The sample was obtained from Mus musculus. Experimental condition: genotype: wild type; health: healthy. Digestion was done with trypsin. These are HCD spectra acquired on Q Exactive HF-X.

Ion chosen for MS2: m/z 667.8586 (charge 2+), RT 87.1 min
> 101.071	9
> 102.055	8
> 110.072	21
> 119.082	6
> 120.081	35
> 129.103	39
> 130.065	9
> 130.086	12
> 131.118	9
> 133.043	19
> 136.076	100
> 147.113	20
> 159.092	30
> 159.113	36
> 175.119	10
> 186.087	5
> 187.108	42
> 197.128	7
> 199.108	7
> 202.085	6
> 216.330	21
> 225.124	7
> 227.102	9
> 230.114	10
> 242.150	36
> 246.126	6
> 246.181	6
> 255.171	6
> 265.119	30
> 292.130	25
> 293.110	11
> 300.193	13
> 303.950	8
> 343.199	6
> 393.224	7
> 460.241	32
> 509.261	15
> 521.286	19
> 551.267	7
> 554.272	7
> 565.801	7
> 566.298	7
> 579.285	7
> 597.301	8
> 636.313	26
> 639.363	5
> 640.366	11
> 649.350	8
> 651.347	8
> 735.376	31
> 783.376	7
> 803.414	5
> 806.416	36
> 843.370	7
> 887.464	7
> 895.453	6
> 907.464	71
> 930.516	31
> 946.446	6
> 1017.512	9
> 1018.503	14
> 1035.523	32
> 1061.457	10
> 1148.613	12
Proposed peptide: SVIQTAVDQFAR - 99%
Mods: none | Elemental formula: C58H95N17O19 | Share of listed intensity explained: 40% | Bond coverage: 9 of 11 | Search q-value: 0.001 | Protein: A-kinase anchor protein 12 (Akap12, Q9WTQ5) | Location: 1512-1523 | Organism: Mus musculus
Peak annotations:
Imm-Q	101.071
Imm-F	120.081
a2	159.113
y1	175.119
b2	187.108
b3	300.193
internal-IQT	343.199
y3	393.224
y9-H2O 2+	509.261
y4	521.286
y10-H2O 2+	565.801
y10-NH3 2+	566.298
y5	636.313
y6	735.376
y7	806.416
y8	907.464
y9-H2O	1017.512
y9-NH3	1018.503
y9	1035.523
y10	1148.613